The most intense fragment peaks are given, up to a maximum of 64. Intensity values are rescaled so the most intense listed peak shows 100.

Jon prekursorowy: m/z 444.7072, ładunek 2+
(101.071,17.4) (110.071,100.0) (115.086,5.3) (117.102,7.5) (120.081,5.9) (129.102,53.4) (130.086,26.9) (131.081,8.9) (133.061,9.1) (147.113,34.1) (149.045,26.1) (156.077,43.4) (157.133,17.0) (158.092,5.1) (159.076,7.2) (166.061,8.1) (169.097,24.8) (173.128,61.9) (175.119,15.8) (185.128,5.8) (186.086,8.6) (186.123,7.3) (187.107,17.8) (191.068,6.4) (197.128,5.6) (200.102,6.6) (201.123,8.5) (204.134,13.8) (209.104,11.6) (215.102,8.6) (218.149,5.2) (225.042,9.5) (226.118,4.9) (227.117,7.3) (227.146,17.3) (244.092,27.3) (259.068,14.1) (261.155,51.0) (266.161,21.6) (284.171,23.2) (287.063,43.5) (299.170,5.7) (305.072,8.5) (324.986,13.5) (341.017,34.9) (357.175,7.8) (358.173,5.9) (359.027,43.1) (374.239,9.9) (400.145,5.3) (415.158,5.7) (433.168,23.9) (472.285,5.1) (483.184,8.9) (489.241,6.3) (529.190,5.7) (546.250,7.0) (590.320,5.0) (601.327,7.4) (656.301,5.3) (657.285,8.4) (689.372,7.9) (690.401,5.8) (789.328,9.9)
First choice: VDQIC(+45.99)HK
Certainty: 0.99
Modifications: methylthio (MMTS) blocking on C5
Molecular formula: C36H61N11O11S2
Precursor error: +0.6 ppm
Share of listed intensity explained: 35%
Bond coverage: 6 of 6
Species: Homo sapiens
Observed mass: 887.400 Da
Fragment assignments: [(101.071, "imm Q"), (110.071, "imm H"), (129.102, "y1-H2O+"), (130.086, "y1-NH3+"), (147.113, "y1+"), (187.107, "a2+"), (215.102, "b2+"), (266.161, "y2-H2O+"), (284.171, "y2+"), (357.175, "internal DQI"), (400.145, "internal IC(+45.99)H"), (415.158, "y3-H2O+"), (433.168, "y3+"), (546.250, "y4+"), (657.285, "y5-NH3+"), (789.328, "y6+")]

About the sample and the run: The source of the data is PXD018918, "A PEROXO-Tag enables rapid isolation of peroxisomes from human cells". The sample was sourced from Homo sapiens. Protein cleavage by trypsin. The instrument was Q Exactive HF-X.